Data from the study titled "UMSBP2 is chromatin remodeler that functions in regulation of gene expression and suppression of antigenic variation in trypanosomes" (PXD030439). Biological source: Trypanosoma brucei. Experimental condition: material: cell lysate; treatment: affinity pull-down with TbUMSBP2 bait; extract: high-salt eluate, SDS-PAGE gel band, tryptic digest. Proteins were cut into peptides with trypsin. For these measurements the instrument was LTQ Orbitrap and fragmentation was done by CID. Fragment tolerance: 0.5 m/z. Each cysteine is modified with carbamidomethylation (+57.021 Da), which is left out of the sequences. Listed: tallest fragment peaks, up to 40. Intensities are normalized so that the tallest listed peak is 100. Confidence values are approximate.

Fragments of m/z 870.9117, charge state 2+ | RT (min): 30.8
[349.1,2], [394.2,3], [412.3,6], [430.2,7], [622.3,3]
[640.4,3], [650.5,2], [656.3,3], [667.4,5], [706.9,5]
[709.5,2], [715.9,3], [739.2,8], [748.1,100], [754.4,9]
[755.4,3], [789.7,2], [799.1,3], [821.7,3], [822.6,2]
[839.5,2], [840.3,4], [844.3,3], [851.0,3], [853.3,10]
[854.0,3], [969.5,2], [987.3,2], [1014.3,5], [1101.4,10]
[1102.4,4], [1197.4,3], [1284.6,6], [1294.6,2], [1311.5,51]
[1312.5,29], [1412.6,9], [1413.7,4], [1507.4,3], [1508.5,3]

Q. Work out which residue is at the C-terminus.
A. K = lysine.

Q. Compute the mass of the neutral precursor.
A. The neutral mass is 1739.809 Da, from (m/z − 1.00728) × 2.

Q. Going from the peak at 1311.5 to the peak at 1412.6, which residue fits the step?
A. Gap: 101.1 | Match: threonine (T) | Residue mass: 101.0

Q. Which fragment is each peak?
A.
| m/z | ion |
|---|---|
| 349.1 | y3+ +DSK |
| 667.4 | y6+ +GNF |
| 1014.3 | y9+ +MES |
| 1101.4 | y10+ +S |
| 1311.5 | y12+ +PI |
| 656.3 | y12++ |
| 1412.6 | y13+ +T |
| 706.9 | y13++ |
| 430.2 | b5+ |
| 640.4 | b7+ +PI |
| 987.3 | b10+ +SME |
| 1197.4 | y11-NH3+ |
| 1294.6 | y12-NH3+ |
| 412.3 | b5-H2O+ |
| 622.3 | b7-H2O+ |
| 709.5 | b8-H2O+ |
| 840.3 | b9-H2O+ |
| 969.5 | b10-H2O+ |
| 754.4 | y14-H2O++ or y7+ |
| 1102.4 | y10+ M+1 |
| 1312.5 | y12+ M+1 |
| 1413.7 | y13+ M+1 |

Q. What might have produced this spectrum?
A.
1. GSALTPISMESGNFDSK [99%]